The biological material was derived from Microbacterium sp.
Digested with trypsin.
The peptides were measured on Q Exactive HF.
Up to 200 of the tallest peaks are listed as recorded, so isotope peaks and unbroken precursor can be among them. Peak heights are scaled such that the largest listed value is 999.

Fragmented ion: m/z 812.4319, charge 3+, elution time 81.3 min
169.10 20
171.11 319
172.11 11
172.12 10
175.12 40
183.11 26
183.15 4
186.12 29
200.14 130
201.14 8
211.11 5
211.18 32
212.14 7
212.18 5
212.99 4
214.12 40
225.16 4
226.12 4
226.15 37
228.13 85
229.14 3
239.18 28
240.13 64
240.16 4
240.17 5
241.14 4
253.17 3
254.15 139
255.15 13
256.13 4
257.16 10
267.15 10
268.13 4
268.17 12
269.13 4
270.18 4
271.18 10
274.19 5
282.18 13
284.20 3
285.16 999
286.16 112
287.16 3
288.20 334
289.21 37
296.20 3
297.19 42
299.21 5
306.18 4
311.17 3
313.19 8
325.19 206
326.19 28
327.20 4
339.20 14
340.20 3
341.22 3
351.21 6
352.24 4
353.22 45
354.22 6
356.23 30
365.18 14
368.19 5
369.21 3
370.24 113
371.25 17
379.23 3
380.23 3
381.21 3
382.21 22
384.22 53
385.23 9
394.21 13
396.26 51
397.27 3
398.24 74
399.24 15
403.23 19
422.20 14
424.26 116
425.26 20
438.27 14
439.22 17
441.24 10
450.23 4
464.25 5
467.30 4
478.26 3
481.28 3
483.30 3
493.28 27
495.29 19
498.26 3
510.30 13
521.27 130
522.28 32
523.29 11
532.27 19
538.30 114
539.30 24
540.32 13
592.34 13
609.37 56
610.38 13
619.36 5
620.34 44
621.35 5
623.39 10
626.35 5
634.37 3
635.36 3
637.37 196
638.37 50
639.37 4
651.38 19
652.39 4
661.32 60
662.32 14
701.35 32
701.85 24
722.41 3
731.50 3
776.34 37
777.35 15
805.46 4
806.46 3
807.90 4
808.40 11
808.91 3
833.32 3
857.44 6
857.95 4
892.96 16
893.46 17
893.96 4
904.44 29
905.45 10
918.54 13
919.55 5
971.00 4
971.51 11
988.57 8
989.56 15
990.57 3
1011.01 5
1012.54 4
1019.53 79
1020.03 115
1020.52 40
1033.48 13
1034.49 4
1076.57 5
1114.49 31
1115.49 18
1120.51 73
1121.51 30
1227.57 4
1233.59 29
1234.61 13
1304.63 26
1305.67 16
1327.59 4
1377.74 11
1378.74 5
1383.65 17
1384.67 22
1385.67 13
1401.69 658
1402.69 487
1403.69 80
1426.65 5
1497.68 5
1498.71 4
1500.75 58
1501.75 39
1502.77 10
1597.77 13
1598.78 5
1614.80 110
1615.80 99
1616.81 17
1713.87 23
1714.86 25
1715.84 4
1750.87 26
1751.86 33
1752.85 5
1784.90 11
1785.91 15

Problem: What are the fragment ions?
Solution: 175.12 y1 +R, 288.20 y2 +L, 403.23 y3 +D, 532.27 y4 +E, 661.32 y5 +E, 776.34 y6 +D, 904.44 y7 +K, 1033.48 y8 +E, 1120.51 y9 +S, 1233.59 y10 +L, 1304.63 y11 +A, 1401.69 y12 +P, 701.35 y12++, 1500.75 y13 +V, 1614.80 y14 +N, 807.90 y14++, 1713.87 y15 +V, 857.44 y15++, 1784.90 y16 +A, 892.96 y16++, 971.00 y18++ +GV, 1019.53 y19++ +P, 171.11 b2 +GI, 285.16 b3 +N, 398.24 b4 +L, 495.29 b5 +P, 651.38 b7 +GV, 271.18 y2-NH3, 1384.67 y12-NH3, 1597.77 y14-NH3, 1011.01 y19-NH3++, 267.15 b3-H2O, 268.13 b3-NH3, 380.23 b4-H2O, 381.21 b4-NH3, 478.26 b5-NH3, 257.16 a3, 370.24 a4, 623.39 a7, 169.10 int PA, 186.12 int VN-CO, 200.14 int IN-CO, 214.12 int VN, 228.13 int IN, 254.15 int PGV, 268.17 int LPG, 270.18 int VAV, 282.18 int PAL, 311.17 int NVP, 313.19 int VNV, 325.19 int NLP, 327.20 int GVAV, 369.21 int PALS, 382.21 int NLPG, 384.22 int VAVN, 424.26 int PGVAV, 438.27 int INLP, 538.30 int PGVAVN, 626.35 int PALSEK, 172.12 b2 13C, 201.14 int IN-CO 13C, 229.14 int IN 13C, 255.15 int PGV 13C, 286.16 b3 13C, 287.16 b3 13C2, 289.21 y2 13C, 326.19 int NLP 13C, 371.25 a4 13C, 385.23 int VAVN 13C, 399.24 b4 13C, 425.26 int PGVAV 13C, 539.30 int PGVAVN 13C, 652.39 b7 13C, 662.32 y5 13C, 701.85 y12++ 13C, 777.35 y6 13C, 893.46 y16++ 13C, 893.96 y16++ 13C2, 905.45 y7 13C, 1020.03 y19++ 13C, 1020.52 y19++ 13C2, 1034.49 y8 13C, 1121.51 y9 13C, 1385.67 y12-NH3 13C, 1402.69 y12 13C, 1403.69 y12 13C2, 1501.75 y13 13C, 1502.77 y13 13C2, 1598.78 y14-NH3 13C, 1615.80 y14 13C, 1616.81 y14 13C2, 1714.86 y15 13C, 1785.91 y16 13C

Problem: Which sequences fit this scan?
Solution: GINLPGVAVNVPALSEKDEEDLR
ID confidence: high, 99%

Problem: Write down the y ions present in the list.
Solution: y1, y2, y3, y4, y5, y6, y7, y8, y9, y10, y11, y12, y13, y14, y15, y16, y18 and y19.

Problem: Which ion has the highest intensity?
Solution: The ion b3 gives the peak at m/z 285.16; it corresponds to the first 3 residues (GIN), charge 1+.

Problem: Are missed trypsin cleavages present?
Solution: 1 left uncut: after K17.